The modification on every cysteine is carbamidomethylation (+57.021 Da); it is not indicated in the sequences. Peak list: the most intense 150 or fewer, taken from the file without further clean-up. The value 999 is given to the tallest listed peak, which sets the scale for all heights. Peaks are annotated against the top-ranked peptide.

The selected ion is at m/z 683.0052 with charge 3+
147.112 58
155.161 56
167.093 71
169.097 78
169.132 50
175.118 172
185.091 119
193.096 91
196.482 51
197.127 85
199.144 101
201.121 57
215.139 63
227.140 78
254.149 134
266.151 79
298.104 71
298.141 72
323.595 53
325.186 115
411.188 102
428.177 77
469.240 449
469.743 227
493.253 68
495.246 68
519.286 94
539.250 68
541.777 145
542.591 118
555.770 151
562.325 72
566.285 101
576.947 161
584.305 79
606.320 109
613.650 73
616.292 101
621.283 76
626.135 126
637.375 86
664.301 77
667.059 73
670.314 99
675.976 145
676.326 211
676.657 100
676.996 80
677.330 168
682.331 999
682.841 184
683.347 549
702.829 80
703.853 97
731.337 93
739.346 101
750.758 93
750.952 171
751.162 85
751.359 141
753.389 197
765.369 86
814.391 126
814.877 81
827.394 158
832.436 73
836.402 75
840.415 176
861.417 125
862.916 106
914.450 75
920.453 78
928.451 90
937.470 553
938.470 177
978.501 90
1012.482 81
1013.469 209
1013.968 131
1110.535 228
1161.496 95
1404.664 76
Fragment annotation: y1 +R (175.118); y5 (519.286); y6 +S (606.320); y7 +F (753.389); y8 +S (840.415); y9 +P (937.470); y9 2+ (469.240); b2 +PS (185.091); b4 +EN (428.177); b8 (827.394); b11 +PSV (1110.535); b11 2+ (555.770); y9-NH3 (920.453); y9 2+ isotope (469.743); y9 isotope (938.470)
Candidate peptides:
- PSENVGKDPSVPSFSGSSIR, good, 90%
Molecular formula: C87H139N25O32
Calculated monoisotopic mass: 2046.0018 Da
Error: -3.9 ppm
Matched intensity: 27%
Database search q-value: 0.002
Order taken from the database: P1-S2, E3-N4, V5-D8, P9-V11, G16-I19

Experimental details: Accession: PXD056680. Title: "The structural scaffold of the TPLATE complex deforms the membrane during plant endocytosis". The sample originates from Arabidopsis thaliana. Protease: trypsin.